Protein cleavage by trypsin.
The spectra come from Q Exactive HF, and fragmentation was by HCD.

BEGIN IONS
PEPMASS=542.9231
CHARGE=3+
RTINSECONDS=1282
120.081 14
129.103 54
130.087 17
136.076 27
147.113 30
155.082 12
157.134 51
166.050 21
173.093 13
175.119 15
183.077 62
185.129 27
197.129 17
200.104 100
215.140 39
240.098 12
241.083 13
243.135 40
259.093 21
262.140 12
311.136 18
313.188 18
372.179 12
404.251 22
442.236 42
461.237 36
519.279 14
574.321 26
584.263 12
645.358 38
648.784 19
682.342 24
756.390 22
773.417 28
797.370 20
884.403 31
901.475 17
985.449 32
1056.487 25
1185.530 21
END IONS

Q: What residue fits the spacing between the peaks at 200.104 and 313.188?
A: The peaks are 113.084 apart, matching leucine or isoleucine (L/I) with residue mass 113.084.

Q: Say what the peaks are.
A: b2 (200.104), b2-NH3 (183.077), y1-H2O (129.103), internal IE (243.135), internal IE-CO (215.140), y8 (985.449), y7 (884.403), y1 (147.113), immonium Y (136.076), y9 (1056.487), y5 (682.342), y3 (404.251), internal EE (259.093), y10 (1185.530), y6 (797.370), y11-H2O++ (648.784), b3 (313.188), y1-NH3 (130.087), y4 (519.279), internal EE-H2O (241.083), internal AT (173.093), internal IEE (372.179), y10-H2O++ (584.263), internal AT-H2O (155.082)

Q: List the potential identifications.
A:
  AQIEEATSDYDKEK, confident, 99%

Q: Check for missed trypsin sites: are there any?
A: The peptide has 1, after K12.

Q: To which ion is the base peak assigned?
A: The annotation at m/z 200.104 is b2, which stands for the first 2 residues (AQ), charge 1+.

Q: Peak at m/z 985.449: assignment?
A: m/z 985.449 is due to y8, that is, the last 8 residues (TSDYDKEK), charge 1+.

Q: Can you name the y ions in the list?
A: y1, y3, y4, y5, y6, y7, y8, y9 and y10.